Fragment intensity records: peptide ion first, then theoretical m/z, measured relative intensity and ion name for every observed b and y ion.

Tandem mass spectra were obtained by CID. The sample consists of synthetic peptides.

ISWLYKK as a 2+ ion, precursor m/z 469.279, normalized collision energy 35
147.113 [5] (y1)
201.123 [19] (b2)
275.208 [4] (y2)
369.221 [53] (y5^2)
387.203 [9] (b3)
412.737 [43] (y6^2)
438.271 [28] (y3)
500.287 [6] (b4)
551.355 [31] (y4)
663.350 [8] (b5)
737.434 [100] (y5)
791.445 [4] (b6)
824.466 [67] (y6)

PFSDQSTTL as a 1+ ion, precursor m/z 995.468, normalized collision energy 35
332.160 [16] (b3)
421.229 [3] (y4)
447.187 [95] (b4)
549.288 [36] (y5)
575.246 [95] (b5)
662.278 [65] (b6)
664.315 [10] (y6)
751.347 [11] (y7)
763.326 [44] (b7)
864.373 [100] (b8)
898.415 [8] (y8)

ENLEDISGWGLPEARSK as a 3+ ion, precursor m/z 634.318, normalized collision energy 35
244.093 [2] (b2)
344.193 [9] (y6^2)
357.177 [3] (b3)
400.735 [1] (y7^2)
429.246 [8] (y8^2)
486.219 [2] (b4)
522.285 [4] (y9^2)
550.796 [28] (y10^2)
590.326 [1] (y5)
594.312 [100] (y11^2)
650.854 [30] (y12^2)
687.378 [1] (y6)
708.367 [74] (y13^2)
772.889 [72] (y14^2)
829.431 [25] (y15^2)
858.384 [3] (b8)
886.452 [1] (y16^2)

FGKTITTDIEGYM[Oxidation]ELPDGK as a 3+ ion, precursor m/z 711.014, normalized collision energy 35
204.134 [4] (y2)
319.161 [3] (y3)
333.192 [3] (b3)
403.192 [6] (y7^2)
416.214 [100] (y4)
432.727 [5] (b8^2)
434.240 [1] (b4)
484.723 [7] (y8^2)
489.269 [5] (b9^2)
513.234 [14] (y9^2)
529.298 [13] (y5)
547.324 [8] (b5)
553.790 [15] (b10^2)
577.755 [8] (y10^2)
582.301 [5] (b11^2)
634.297 [8] (y11^2)
648.372 [7] (b6)
658.341 [20] (y6)
663.832 [7] (b12^2)
691.811 [7] (y12^2)
737.350 [8] (b13^2)
742.335 [5] (y13^2)
749.419 [5] (b7)
792.859 [17] (y14^2)
801.871 [35] (b14^2)
805.376 [23] (y7)
849.401 [52] (y15^2)
858.413 [99] (b15^2)
864.446 [16] (b8)
899.924 [2] (y16^2)
906.940 [6] (b16^2)
964.453 [29] (b17^2)
968.439 [10] (y8)
977.530 [12] (b9)
992.964 [3] (b18^2)
1025.461 [28] (y9)
1106.573 [16] (b10)
1154.503 [10] (y10)
1163.594 [4] (b11)
1326.658 [2] (b12)

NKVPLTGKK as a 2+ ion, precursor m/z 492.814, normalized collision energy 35
147.113 [2] (y1)
243.145 [23] (b2)
342.214 [46] (b3)
419.761 [2] (b8^2)
433.277 [2] (y4)
435.792 [7] (y8^2)
439.266 [1] (b4)
546.361 [1] (y5)
643.414 [100] (y6)
653.398 [2] (b6)
742.482 [43] (y7)
838.515 [8] (b8)